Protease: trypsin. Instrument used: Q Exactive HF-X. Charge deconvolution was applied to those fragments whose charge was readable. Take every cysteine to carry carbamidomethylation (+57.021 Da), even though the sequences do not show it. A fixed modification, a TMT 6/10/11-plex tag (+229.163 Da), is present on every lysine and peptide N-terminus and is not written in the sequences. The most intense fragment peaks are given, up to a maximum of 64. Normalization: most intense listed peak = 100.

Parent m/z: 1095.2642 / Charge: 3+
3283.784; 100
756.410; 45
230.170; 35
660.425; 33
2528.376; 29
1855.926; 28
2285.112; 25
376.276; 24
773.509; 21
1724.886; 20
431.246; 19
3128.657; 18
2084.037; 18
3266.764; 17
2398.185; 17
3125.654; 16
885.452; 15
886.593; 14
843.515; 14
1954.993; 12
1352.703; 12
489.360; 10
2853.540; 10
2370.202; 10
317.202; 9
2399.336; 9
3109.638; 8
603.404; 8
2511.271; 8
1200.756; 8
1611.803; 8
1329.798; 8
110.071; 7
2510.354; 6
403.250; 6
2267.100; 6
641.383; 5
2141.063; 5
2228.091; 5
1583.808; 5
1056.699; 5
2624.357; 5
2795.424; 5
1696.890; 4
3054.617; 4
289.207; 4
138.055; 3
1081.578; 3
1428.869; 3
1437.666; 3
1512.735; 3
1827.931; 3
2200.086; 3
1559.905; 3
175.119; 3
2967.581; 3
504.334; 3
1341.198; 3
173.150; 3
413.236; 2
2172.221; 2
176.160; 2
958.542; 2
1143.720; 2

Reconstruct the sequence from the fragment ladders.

For precursor m/z 1095.2642 and charge 3+: neutral mass 3282.771 Da.

y series, read from the C-terminus, beginning at water plus a proton (19.018):
y1 376.276: +357.258 = K(+229.16)
y2 489.360: +113.084 = L/I
y3 603.404: +114.044 = N
y4 660.425: +57.021 = G
y5 773.509: +113.084 = L/I
y6 886.593: +113.084 = L/I
y8 1056.699: +170.106 = maybe A + V, or G + L/I; order not shown
y9 1143.720: +87.021 = S
y10 1200.756: +57.036 = G
y11 1329.798: +129.042 = E
y12 1428.869: +99.071 = V
y13 1559.905: +131.036 = M
y ion 2399.336: +839.431 = an unread stretch
y ion 2528.376: +129.040 = E
y ion 2853.540: +325.164 = an unread stretch
y ion 2967.581: +114.041 = N
From the last y ion to the intact peptide (MH+): 316.20 = S with the terminal +229.16

b series from the N-terminal end, starting value H+ (1.007):
b1 317.202: +316.195 = S with the terminal +229.16
b2 431.246: +114.044 = N
b4 641.383: +210.137 = maybe L/I + P; order not shown
b5 756.410: +115.027 = D
b6 885.452: +129.042 = E
b8 1081.578: +196.126 = maybe P + V; order not shown
b10 1352.703: +271.125 = maybe D + R; order not shown
b11 1512.735: +160.032 = C(+57.02)
b12 1611.803: +99.068 = V
b13 1724.886: +113.083 = L/I
b14 1855.926: +131.040 = M
b15 1954.993: +99.067 = V
b16 2084.037: +129.044 = E
b17 2141.063: +57.026 = G
b18 2228.091: +87.028 = S
b19 2285.112: +57.021 = G
b20 2398.185: +113.073 = L/I
b21 2511.271: +113.086 = L/I
b22 2624.357: +113.086 = L/I
b24 2795.424: +171.067 = maybe G + N; order not shown
MH+ less water exceeds the last b ion by 470.34, corresponding to maybe K(+229.16) + L/I; order not shown

That gives SN[gap 210.137]DE[gap 196.126][gap 271.125]CVLMVEGSGLLLGNLK; these steps do not settle the rest. Leu and Ile weigh the same, so both are written L.

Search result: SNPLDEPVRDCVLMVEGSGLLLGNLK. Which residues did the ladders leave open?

Gap 210.137 -> PL (210.137)
Gap 196.126 -> PV (196.121)
Gap 271.125 -> RD (271.128)
Calculated mass 3282.772 Da; observed 3282.771 Da.

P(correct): 99%
Peak identities:
whole tag: 230.170
a1: 289.207
b1: 317.202
y1: 376.276
a2: 403.250
b2-18: 413.236
b2: 431.246
y2: 489.360
y3: 603.404
b4: 641.383
y4: 660.425
b5: 756.410
y5: 773.509
b6: 885.452
y6: 886.593
y8: 1056.699
b8: 1081.578
y9: 1143.720
y10: 1200.756
y11: 1329.798
b23^2+: 1341.198
b10: 1352.703
y12: 1428.869
b11: 1512.735
y13: 1559.905
a12: 1583.808
b12: 1611.803
a13: 1696.890
b13: 1724.886
a14: 1827.931
b14: 1855.926
b15: 1954.993
b16: 2084.037
b17: 2141.063
a18: 2200.086
b18: 2228.091
b19-18: 2267.100
b19: 2285.112
a20: 2370.202
b20: 2398.185
y20: 2399.336
y21-18: 2510.354
b21: 2511.271
y21: 2528.376
b22: 2624.357
b24: 2795.424
y24: 2853.540
y25: 2967.581
parent: 3283.784